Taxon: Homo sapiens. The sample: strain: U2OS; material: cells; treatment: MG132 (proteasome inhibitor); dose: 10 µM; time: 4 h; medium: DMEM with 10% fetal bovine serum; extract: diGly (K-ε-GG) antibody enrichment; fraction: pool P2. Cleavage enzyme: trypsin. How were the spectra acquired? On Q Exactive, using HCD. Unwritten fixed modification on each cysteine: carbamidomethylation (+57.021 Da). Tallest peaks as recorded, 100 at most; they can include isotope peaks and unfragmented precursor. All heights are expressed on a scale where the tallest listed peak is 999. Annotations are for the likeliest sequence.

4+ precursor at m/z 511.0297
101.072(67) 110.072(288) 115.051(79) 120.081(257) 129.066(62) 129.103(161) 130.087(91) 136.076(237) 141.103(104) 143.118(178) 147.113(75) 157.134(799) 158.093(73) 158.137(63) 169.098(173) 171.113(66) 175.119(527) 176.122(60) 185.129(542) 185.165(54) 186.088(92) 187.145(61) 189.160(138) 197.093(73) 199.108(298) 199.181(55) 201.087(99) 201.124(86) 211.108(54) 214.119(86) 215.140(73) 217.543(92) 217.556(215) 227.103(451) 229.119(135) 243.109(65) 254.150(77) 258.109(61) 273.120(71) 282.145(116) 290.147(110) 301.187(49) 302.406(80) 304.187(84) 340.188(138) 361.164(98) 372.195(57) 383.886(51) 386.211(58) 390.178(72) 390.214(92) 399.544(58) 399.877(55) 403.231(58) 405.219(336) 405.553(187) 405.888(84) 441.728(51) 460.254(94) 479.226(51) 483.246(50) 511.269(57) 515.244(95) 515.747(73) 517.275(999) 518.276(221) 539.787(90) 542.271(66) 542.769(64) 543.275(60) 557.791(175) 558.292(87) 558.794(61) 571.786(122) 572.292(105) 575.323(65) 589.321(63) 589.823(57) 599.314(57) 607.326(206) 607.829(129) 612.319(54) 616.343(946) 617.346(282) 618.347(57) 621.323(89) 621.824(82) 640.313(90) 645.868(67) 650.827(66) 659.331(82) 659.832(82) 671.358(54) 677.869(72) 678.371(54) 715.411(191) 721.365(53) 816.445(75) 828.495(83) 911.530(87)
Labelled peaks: 110.072 imm. H | 115.051 int(GG) | 136.076 imm. Y | 141.103 int(AP-CO) | 143.118 int(GI-CO) | 157.134 a2 | 158.093 y1-NH3 | 158.137 a2 iso1 | 169.098 int(AP) | 171.113 int(GI) | 175.119 y1 | 176.122 y1 iso1 | 185.129 b2 | 199.108 int(PE-CO) | 201.124 int(ID-CO) | 214.119 int(VGG) | 227.103 int(PE) | 229.119 int(ID) | 273.120 y2-NH3 | 290.147 y2 | 340.188 int(PEL) | 390.178 int(K(gg)M(ox)) | 403.231 y3 | 460.254 y4 | 517.275 y5 | 518.276 y5 iso1 | 599.314 y6-NH3 | 616.343 y6 | 617.346 y6 iso1 | 618.347 y6 iso2 | 640.313 int(PELYH) | 645.868 y11-CH4SO++ | 677.869 y11++ | 678.371 y11++ iso1 | 715.411 y7 | 828.495 y8 | 911.530 y9-CH4SO
Possible sequences:
- IAPELYHK(gg)M(ox)LVVGGIDR (prob. 0.99)
Modifications: a diglycine remnant of ubiquitin on K8 and oxidation on M9
Formula: C91H149N25O26S
Precursor mass error: +3.5 ppm
Intensity explained: 58%
Bond coverage: 10 of 16
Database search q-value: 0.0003
Source protein: Lysine--tRNA ligase (KARS1, Q15046)
Location: 298-314
Species: Homo sapiens
Neutral mass: 2040.090 Da